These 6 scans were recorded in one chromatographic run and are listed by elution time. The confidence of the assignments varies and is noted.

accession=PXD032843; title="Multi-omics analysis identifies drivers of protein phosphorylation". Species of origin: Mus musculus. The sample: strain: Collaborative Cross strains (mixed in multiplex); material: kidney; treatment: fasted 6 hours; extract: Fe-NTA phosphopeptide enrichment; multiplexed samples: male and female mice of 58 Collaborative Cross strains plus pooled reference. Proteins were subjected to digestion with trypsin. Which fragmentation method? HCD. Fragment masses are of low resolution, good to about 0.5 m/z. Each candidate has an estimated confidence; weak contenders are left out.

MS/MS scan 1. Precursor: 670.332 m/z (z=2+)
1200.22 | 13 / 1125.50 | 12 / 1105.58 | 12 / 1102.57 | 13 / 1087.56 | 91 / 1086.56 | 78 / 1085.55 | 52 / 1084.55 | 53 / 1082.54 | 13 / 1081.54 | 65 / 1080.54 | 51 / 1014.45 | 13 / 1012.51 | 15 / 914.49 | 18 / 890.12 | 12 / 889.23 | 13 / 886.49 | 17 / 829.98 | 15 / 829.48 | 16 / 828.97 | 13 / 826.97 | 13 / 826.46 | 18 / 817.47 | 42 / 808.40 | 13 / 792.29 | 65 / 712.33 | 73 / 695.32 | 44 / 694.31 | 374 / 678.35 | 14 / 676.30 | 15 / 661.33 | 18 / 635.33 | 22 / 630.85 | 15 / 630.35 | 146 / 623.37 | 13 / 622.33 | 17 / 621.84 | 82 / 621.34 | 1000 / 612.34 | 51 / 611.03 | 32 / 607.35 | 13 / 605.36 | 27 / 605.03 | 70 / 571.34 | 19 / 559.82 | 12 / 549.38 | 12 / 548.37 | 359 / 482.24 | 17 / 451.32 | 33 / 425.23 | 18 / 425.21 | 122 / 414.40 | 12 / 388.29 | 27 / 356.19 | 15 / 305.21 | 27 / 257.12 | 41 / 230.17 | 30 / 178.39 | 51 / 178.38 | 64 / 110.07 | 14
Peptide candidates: no confident match

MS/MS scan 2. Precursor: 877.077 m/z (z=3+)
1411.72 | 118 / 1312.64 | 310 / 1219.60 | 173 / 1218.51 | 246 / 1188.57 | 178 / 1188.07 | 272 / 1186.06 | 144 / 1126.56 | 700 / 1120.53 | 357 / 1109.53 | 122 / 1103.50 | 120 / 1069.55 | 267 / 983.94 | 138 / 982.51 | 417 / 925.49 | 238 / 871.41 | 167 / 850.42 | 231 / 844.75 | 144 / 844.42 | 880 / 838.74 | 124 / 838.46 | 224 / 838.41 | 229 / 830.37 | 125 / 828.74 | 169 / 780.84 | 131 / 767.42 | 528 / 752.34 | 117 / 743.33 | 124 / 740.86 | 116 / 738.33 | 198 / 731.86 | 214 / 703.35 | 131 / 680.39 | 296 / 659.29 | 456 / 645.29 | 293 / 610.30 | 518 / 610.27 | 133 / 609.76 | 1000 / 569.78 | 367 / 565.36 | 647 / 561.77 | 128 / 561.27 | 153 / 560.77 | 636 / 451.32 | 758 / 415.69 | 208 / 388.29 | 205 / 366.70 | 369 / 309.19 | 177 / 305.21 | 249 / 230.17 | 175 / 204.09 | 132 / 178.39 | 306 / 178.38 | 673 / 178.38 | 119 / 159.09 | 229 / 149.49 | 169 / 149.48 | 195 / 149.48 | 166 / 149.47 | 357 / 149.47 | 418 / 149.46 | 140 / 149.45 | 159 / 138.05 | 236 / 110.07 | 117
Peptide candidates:
1. [TMTpro]-RS[Phospho]SDSWDVWGSGSASNNK[TMTpro] via the M+1 peak | strong
Molecular formula: C96[13C]14H169N28[15N]4O40P; Theoretical neutral mass: 2627.2263 Da
Fragment ions: 159.09 = imm W; 309.19 = b3-H3PO4^2+; 366.70 = b4-H3PO4^2+; 415.69 = b4^2+; 451.32 = y1; 560.77 = b7-H3PO4^2+; 565.36 = y2; 609.76 = b7^2+; 659.29 = b8^2+; 703.35 = b9-H3PO4^2+; 731.86 = b10-H3PO4^2+; 743.33 = b9-H2O^2+; 752.34 = b9^2+; 780.84 = b10^2+; 830.37 = b4; 844.42 = parent-H3PO4^3+; 983.94 = b16-H3PO4^2+; 1103.50 = b6; 1120.53 = b7-H3PO4; 1218.51 = b7

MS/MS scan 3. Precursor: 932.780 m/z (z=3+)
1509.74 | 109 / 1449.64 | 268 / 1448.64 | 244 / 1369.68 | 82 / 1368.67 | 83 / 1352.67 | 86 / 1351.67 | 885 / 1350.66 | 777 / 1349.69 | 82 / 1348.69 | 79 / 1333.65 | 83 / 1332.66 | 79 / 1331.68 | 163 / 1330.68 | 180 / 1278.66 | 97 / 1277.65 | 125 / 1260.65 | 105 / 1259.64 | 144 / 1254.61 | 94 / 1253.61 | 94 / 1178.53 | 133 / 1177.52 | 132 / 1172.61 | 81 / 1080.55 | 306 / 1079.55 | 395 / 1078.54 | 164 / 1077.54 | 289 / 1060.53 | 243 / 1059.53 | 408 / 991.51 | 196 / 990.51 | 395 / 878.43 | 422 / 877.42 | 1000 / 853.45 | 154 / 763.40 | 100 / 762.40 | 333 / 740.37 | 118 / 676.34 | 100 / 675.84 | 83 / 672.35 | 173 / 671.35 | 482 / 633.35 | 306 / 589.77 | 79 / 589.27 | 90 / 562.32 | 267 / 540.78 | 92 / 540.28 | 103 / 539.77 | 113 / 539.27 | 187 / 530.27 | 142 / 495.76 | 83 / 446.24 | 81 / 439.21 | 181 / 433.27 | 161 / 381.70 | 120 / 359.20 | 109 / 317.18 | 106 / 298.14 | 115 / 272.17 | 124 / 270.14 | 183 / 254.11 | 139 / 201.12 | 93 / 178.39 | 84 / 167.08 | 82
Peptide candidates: not identified

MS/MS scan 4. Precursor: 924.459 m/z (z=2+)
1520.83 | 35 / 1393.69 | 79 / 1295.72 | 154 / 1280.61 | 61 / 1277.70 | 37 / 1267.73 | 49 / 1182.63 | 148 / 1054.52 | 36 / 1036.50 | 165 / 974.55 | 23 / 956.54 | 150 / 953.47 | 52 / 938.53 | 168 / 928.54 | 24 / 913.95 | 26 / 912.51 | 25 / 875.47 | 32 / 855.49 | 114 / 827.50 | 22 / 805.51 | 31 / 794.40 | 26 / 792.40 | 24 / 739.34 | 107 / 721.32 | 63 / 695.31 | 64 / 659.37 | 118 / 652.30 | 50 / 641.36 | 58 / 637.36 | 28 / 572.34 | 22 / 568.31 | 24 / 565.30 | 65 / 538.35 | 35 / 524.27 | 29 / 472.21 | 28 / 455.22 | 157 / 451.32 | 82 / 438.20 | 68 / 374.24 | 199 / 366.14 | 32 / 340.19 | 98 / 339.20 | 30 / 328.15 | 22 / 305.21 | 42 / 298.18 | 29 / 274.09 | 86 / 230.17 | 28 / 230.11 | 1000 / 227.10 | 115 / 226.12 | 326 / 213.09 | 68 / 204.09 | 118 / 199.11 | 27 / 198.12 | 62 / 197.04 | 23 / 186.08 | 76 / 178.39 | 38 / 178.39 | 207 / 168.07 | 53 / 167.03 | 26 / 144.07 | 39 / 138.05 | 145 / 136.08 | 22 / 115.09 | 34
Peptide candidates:
1. [TMTpro]-S[Phospho]PLPAWMLLVVAS[Phospho] | weak
Fragment ions: 168.07 = y1-H2O; 186.08 = y1; 438.20 = y4-NH3; 455.22 = y4; 472.21 = b1; 568.31 = y5; 794.40 = y7-H2O; 938.53 = b6-H3PO4; 1036.50 = b6; 1182.63 = b8-H3PO4; 1280.61 = b8; 1295.72 = b9-H3PO4; 1393.69 = b9

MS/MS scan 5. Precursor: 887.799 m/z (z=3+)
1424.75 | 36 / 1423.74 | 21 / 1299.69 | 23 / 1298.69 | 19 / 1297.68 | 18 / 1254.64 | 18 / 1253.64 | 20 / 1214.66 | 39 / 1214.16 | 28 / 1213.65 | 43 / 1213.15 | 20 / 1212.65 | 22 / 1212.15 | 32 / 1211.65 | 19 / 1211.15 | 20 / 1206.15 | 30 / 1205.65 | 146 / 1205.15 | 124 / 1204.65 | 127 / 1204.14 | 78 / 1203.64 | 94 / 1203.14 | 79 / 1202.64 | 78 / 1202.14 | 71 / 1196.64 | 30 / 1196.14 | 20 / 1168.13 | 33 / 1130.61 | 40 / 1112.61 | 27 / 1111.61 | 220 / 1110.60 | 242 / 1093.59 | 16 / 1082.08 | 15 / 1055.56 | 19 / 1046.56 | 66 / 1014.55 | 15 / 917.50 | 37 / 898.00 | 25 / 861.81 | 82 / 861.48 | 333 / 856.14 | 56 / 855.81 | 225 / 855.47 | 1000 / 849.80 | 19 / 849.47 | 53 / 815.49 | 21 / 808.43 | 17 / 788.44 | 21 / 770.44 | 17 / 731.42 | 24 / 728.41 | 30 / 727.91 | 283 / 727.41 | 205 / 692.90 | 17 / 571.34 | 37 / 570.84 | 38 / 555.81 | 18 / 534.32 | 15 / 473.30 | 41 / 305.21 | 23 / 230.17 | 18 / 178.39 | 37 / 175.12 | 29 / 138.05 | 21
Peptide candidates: no confident match

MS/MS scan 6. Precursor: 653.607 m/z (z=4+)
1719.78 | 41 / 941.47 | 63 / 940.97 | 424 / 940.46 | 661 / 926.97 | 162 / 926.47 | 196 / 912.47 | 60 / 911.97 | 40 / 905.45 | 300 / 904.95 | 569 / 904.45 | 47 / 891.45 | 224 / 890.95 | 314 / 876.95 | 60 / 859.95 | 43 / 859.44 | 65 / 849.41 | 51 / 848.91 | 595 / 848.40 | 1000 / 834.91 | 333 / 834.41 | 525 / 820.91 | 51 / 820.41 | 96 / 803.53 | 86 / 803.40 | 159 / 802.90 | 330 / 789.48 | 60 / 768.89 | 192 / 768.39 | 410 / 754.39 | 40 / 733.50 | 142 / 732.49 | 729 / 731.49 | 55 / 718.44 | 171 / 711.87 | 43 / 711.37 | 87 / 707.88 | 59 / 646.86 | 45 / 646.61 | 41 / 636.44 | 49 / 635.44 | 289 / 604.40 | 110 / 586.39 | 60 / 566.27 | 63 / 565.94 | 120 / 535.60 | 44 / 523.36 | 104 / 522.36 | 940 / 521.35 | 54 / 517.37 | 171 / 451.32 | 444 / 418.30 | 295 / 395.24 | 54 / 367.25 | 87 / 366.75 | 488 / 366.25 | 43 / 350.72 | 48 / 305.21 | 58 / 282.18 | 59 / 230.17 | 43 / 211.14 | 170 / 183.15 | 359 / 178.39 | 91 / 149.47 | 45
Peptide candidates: no reliable match